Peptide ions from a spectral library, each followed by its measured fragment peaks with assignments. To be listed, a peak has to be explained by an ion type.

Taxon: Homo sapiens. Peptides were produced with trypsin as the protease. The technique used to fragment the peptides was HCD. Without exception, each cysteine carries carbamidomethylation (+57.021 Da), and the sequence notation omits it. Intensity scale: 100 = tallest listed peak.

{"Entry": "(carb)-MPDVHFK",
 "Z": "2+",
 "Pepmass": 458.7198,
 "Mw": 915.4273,
 "moz": [110.07, 120.08, 129.10, 130.09, 147.06, 147.11, 185.09, 209.14, 213.09, 237.13, 244.11, 257.14, 272.11, 276.17, 285.13, 294.18, 312.16, 352.16, 384.20, 387.13, 413.23, 431.24, 449.21, 486.20, 499.23, 530.31, 595.27, 596.28, 623.26, 645.34, 742.39],
 "rel_int": [100, 55, 60, 31, 18, 52, 3, 8, 17, 16, 8, 16, 5, 4, 31, 39, 16, 25, 9, 25, 4, 31, 47, 14, 4, 24, 9, 14, 6, 27, 36],
 "ann": ["H immonium", "F immonium", "y1-H2O", "y1-NH3", "a1", "y1", "internal-PD-CO", "internal-VH-CO", "internal-PD", "internal-VH", "a2", "internal-HF-CO", "b2", "y2-H2O", "internal-HF", "y2", "internal-PDV", "internal-DVH", "internal-VHF", "b3", "y3-H2O", "y3", "internal-PDVH", "b4", "internal-DVHF", "y4", "a5", "internal-PDVHF", "b5", "y5", "y6"]}
Estimated probability: 99%

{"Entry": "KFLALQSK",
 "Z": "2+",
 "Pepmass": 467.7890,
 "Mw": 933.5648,
 "moz": [120.08, 129.10, 130.09, 147.11, 185.13, 216.13, 233.17, 234.15, 242.15, 258.16, 259.14, 261.16, 276.17, 298.21, 332.20, 344.19, 345.18, 362.20, 371.24, 372.23, 389.26, 426.27, 443.27, 445.28, 458.79, 459.28, 475.29, 546.33, 573.37, 641.39, 642.38, 659.41, 684.41, 788.46, 789.45, 806.48],
 "rel_int": [8, 100, 3, 12, 3, 8, 3, 24, 8, 7, 8, 9, 9, 2, 11, 9, 11, 10, 6, 3, 3, 3, 2, 3, 3, 38, 21, 31, 2, 3, 2, 70, 3, 2, 4, 83],
 "ann": ["F immonium", "y1-H2O", "y1-NH3", "y1", "internal-LA", "y2-H2O", "internal-FL-CO", "y2", "internal-LQ", "b2-H2O", "b2-NH3", "internal-FL", "b2", "internal-LAL", "internal-FLA", "y3-H2O", "y3-NH3", "y3", "b3-H2O", "b3-NH3", "b3", "internal-LALQ", "b4-NH3", "internal-FLAL", "precursor-H2O++", "precursor-NH3++", "y4", "y5", "b5", "y6-H2O", "y6-NH3", "y6", "b6-NH3", "b7", "y7-NH3", "y7"]}
Estimated probability: 99%

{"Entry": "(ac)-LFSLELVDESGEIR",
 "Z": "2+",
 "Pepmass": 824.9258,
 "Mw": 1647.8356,
 "moz": [120.08, 128.11, 175.12, 201.12, 235.11, 243.13, 275.18, 285.16, 288.20, 303.17, 330.17, 372.19, 390.20, 474.27, 485.27, 503.28, 561.30, 614.32, 632.33, 690.34, 745.42, 805.37, 904.44, 1017.52, 1128.55, 1146.56, 1259.63, 1346.67],
 "rel_int": [8, 54, 47, 7, 7, 15, 81, 22, 24, 33, 8, 73, 46, 14, 33, 13, 35, 7, 47, 38, 7, 88, 100, 87, 7, 65, 21, 63],
 "ann": ["F immonium", "a1", "y1", "internal-SL", "internal-FS", "internal-LE", "a2", "b2-H2O", "y2", "b2", "internal-SLE", "b3-H2O", "b3", "y4", "b4-H2O", "b4", "y5", "b5-H2O", "b5", "y6", "b6", "y7", "y8", "y9", "y10-H2O", "y10", "y11", "y12"]}
Estimated probability: 99%

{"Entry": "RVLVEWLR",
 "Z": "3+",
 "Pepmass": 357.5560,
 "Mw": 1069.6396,
 "moz": [112.09, 157.11, 158.09, 159.09, 175.12, 228.18, 229.14, 239.15, 256.18, 271.18, 272.18, 288.14, 288.21, 298.12, 300.17, 316.13, 341.27, 351.25, 352.24, 369.26, 440.34, 451.31, 457.26, 468.33, 474.29, 569.38, 585.32, 597.38, 603.33, 702.40],
 "rel_int": [3, 6, 5, 19, 38, 13, 7, 2, 23, 10, 6, 3, 27, 4, 2, 2, 40, 3, 2, 100, 36, 1, 3, 51, 62, 7, 27, 15, 46, 4],
 "ann": ["R-NH3 immonium", "y1-H2O", "y1-NH3", "W immonium", "y1", "a2", "y3-NH3++", "b2-NH3", "b2", "y2-NH3", "internal-WL-CO", "internal-EW-CO", "y2", "internal-EW-H2O", "internal-WL", "internal-EW", "a3", "b3-H2O", "b3-NH3", "b3", "a4", "b4-NH3", "y3-NH3", "b4", "y3", "a5", "y4-H2O", "b5", "y4", "y5"]}
Estimated probability: 99%